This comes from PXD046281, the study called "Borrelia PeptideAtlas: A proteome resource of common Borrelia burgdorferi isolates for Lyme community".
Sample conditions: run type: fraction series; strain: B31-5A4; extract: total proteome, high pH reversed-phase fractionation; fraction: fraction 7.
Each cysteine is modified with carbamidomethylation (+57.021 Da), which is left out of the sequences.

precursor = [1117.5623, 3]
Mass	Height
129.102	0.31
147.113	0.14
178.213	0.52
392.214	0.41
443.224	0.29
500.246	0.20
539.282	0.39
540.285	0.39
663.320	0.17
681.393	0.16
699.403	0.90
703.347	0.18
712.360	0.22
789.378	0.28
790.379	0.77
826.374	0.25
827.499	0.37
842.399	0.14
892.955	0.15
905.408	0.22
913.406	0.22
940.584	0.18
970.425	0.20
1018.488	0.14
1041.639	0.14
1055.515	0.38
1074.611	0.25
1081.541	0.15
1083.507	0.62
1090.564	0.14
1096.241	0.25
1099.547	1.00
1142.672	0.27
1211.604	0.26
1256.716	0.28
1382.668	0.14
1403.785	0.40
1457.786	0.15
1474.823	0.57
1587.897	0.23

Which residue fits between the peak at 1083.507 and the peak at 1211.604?
Spacing 128.097 -> lysine (K), residue mass 128.095.

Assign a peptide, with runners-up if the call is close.
IRDDYYSGLKNGM[Oxidation]AYIAFNTTIKPLDNLK 90%

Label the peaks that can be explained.
* 129.102 = y1-H2O
* 147.113 = y1
* 500.246 = b4
* 681.393 = y6-H2O
* 699.403 = y6
* 826.374 = b6
* 827.499 = y7
* 913.406 = b7
* 940.584 = y8
* 970.425 = b8
* 1041.639 = y9
* 1055.515 = a9
* 1083.507 = b9
* 1096.241 = prec-CH4SO(3+)
* 1142.672 = y10
* 1211.604 = b10
* 1256.716 = y11
* 1382.668 = b12
* 1403.785 = y12
* 1457.786 = y13-NH3
* 1474.823 = y13
* 1587.897 = y14

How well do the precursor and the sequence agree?
Theory gives m/z 1117.5745; the error is then -10.9 ppm.

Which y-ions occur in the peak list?
y1, y6, y7, y8, y9, y10, y11, y12, y13 and y14.

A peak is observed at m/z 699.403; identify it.
At m/z 699.403 the ion is y6, which denotes the last 6 residues (PLDNLK), charge 1+.

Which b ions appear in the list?
b4, b6, b7, b8, b9, b10 and b12.